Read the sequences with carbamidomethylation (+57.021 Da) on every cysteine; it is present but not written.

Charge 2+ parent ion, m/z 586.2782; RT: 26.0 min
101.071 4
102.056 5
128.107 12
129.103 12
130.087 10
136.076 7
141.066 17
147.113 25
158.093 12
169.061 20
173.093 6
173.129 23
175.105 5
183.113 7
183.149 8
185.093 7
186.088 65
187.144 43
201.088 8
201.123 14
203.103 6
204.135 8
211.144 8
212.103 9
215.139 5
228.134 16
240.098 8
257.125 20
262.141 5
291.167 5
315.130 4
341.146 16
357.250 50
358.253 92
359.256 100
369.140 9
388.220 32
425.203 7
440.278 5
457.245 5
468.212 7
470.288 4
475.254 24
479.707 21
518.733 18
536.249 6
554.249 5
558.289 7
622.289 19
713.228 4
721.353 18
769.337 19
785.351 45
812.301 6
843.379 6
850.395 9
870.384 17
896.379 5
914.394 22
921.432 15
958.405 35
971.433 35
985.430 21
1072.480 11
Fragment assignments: [(147.113, "y1"), (262.141, "y2"), (425.203, "y3"), (554.249, "y4"), (769.337, "y6"), (870.384, "y7"), (971.433, "y8"), (1072.480, "y9"), (201.123, "b2"), (129.103, "y1-H2O"), (130.087, "y1-NH3"), (183.113, "b2-H2O"), (173.129, "a2"), (101.071, "immonium Q"), (102.056, "immonium E"), (136.076, "immonium Y")]
Top candidate: VTTTSQEYDK
Posterior probability: 99%
PTMs: none; Chemical formula: C49H78N12O21; Precursor error: +1.2 ppm; Cleavages seen: 8 of 9; Source protein: Cyclin-G-associated kinase (GAK, F1MIB2); Measured neutral mass: 1170.542 Da; Order not shown by the fragments: S5-Q6
Probable second peptide in the scan: ANAEYM(+15.99)SPSGK [z=2] - b2 186.088, y2 204.135, b3 257.125, y3 291.167, y4 388.220, y5 475.254, y6 622.289, y7 785.351, y8 914.394, y9 985.430

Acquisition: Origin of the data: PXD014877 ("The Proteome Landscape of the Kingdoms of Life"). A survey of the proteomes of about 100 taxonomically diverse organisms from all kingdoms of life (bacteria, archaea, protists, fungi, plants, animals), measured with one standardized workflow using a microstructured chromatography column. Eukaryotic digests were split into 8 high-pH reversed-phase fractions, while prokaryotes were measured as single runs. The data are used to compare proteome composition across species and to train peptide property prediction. The sample: organism: Gallus gallus; fraction: high-pH fraction 7. Protease: trypsin. How were the spectra acquired? On Q Exactive, using HCD.